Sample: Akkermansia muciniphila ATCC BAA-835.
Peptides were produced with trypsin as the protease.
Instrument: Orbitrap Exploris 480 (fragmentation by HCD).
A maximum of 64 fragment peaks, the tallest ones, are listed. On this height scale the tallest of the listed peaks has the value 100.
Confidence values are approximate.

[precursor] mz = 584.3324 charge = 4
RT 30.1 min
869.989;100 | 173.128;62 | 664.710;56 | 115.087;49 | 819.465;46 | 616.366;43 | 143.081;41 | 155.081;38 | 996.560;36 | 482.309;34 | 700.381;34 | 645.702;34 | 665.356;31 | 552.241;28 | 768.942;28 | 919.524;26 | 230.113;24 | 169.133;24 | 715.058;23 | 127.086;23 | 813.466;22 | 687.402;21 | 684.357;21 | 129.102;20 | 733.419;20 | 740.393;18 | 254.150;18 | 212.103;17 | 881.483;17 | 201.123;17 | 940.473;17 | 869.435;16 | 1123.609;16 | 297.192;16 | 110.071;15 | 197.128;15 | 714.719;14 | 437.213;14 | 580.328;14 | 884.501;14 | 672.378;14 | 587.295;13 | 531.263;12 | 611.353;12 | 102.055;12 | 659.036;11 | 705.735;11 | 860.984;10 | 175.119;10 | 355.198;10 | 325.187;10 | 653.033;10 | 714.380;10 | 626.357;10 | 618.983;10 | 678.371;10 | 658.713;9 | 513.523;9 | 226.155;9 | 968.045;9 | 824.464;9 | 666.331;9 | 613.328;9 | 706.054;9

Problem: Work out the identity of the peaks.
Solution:
616.366: y6
687.402: y7 +A
824.464: y8 +H
881.483: y9 +G
1123.609: y11 +EL
626.357: y12++ +K
733.419: y14++ +TL
768.942: y15++ +A
819.465: y16++ +T
869.989: y17++ +T
580.328: y17+++
919.524: y18++ +V
968.045: y19++ +P
645.702: y19+++
996.560: y20++ +G
664.710: y20+++
143.081: b2 +AA
230.113: b3 +S
129.102: y1-H2O
201.123: y2-NH3
860.984: y17-H2O++
212.103: b3-H2O
325.187: b4-H2O
115.087: a2
127.086: int GP-CO
155.081: int GP
169.133: int PV-CO
197.128: int PV
254.150: int GPV
355.198: int SIGP
437.213: int ELGH
102.055: imm E
110.071: imm H

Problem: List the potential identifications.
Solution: AASIGPVTTATLKELGHAPSITAK
Match probability: 99%
Could also be: none
Apparently also in the isolation window: VRAMEILAEEEPLPR/3 at m/z 584.98, with y1 175.119, y4 482.309, b5 587.295, y5 611.353, b6 700.381, y6 740.393, b7 813.466, y7 869.435, b8 884.501, y8 940.473